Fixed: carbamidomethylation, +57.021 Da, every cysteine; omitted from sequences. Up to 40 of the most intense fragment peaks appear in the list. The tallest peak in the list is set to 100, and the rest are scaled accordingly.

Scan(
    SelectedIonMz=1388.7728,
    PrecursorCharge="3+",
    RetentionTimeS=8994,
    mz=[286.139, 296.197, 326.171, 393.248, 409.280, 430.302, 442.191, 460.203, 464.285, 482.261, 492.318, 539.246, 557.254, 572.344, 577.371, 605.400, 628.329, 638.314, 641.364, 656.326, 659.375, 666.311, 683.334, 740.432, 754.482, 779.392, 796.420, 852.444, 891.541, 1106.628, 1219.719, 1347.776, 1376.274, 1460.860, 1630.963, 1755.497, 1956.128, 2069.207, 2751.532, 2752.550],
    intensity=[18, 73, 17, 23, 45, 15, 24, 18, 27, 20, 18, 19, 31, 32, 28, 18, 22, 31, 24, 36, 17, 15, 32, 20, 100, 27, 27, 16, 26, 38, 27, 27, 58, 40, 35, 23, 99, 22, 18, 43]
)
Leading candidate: VADSSPVPVVLYSVPANTGLELPLDAVLQLSQHPNILGLK
Posterior probability: 0.90
Modified residues: none; Elemental formula: C190H311N47O57; Calculated mass: 4163.2882 Da; Error: +2.0 ppm; Matched intensity: 81%; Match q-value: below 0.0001; Organism: Dicentrarchus labrax; Neutral mass: 4163.297 Da
Peaks accounted for: 286.14 = b3, 296.20 = int VPV, 326.17 = int PLD, 393.25 = int PVPV, 409.28 = int PVVL, 430.30 = y4, 442.19 = b5-H2O, 460.20 = b5, 492.32 = int PVPVV, 539.25 = b6-H2O, 557.25 = b6, 572.34 = int PVVLY, 605.40 = int PVPVVL, 628.33 = a7, 638.31 = b7-H2O, 656.33 = b7, 659.38 = int PVVLYS, 754.48 = y7, 852.44 = b9, 891.54 = y8, 1106.63 = y10, 1219.72 = y11, 1347.78 = y12, 1376.27 = y26^2+, 1460.86 = y13, 1630.96 = y15, 1956.13 = y18, 2069.21 = y19, 2751.53 = y26, 2752.55 = y26 13C

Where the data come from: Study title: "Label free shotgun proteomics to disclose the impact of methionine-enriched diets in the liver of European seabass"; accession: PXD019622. This sample is of Dicentrarchus labrax origin. Sample details: material: liver; time: 85 days of feeding. Digestion: trypsin. Instrument of acquisition: Q Exactive.